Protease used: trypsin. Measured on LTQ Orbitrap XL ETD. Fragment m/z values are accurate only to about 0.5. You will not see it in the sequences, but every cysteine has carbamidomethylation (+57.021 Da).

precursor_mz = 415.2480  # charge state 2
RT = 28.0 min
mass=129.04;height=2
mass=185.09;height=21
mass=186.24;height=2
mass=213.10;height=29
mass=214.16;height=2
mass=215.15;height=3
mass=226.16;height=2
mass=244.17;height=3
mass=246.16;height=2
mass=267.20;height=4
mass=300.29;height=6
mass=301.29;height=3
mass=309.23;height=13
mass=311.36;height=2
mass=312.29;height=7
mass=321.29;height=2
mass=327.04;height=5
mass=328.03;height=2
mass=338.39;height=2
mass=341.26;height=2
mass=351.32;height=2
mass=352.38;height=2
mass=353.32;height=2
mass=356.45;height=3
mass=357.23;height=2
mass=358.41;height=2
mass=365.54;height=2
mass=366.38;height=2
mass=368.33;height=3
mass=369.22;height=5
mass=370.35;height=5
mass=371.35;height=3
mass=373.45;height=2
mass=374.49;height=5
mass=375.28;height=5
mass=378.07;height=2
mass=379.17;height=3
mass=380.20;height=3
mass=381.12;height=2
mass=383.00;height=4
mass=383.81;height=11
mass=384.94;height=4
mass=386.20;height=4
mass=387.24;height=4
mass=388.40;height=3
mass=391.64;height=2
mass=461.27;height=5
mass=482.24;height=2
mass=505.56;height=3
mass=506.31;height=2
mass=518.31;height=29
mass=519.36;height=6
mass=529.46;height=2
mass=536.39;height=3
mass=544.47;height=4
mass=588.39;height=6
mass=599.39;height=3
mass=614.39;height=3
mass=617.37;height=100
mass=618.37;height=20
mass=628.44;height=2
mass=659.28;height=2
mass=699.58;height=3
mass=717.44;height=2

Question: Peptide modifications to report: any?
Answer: No, none to report.

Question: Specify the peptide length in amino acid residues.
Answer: 8 residues.

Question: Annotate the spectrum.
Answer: 617.37 y6; 518.31 y5; 213.10 b2; 185.09 a2; 618.37 y6 13C; 309.23 y6^2; 312.29 b3; 519.36 y5 13C; 369.22 b4; 461.27 y4; 599.39 y6-H2O; 341.26 a4; 246.16 y2

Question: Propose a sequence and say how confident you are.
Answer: {"LVVGSQAR": 0.99}

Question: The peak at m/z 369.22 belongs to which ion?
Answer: The m/z 369.22 peak is b4, meaning the first 4 residues (LVVG), charge 1+.

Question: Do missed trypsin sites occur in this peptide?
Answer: Missed sites: 0.

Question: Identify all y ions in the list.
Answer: y2, y4, y5 and y6.